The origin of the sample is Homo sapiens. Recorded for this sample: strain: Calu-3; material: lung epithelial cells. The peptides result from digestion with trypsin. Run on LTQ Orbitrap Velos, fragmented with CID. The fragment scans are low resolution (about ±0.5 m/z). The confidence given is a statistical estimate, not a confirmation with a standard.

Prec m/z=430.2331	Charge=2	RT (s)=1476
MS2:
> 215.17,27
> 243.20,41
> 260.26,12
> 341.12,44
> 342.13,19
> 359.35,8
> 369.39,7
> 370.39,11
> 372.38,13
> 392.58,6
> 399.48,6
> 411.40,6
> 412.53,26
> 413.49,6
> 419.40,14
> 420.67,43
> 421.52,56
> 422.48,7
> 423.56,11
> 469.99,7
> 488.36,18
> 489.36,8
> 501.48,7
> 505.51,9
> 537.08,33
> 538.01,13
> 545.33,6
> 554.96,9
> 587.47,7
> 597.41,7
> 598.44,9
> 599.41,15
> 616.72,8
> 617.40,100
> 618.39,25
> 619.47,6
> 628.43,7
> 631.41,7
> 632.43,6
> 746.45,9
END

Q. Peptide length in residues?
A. It has 7 residues.

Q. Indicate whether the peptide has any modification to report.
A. No, nothing to report.

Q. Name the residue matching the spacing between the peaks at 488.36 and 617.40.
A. Peak-to-peak difference 129.04; matches glutamate (E), residue mass 129.04.

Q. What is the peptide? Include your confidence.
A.
* LEEELAR | fairly confident

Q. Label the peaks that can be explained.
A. 359.35 y3; 488.36 y4; 617.40 y5; 746.45 y6; 243.20 b2; 372.38 b3; 599.41 y5-18; 215.17 a2; 421.52 parent-18^2; 618.39 y5 iso1

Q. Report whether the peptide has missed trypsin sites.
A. Missed cleavages: none.

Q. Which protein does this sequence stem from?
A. Plectin (PLEC, Q15149), residues 1869 to 1875 (not unique: other genes encoding it, 2).

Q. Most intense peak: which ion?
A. The signal at m/z 617.40 is annotated y5: the last 5 residues (EELAR), charge 1+.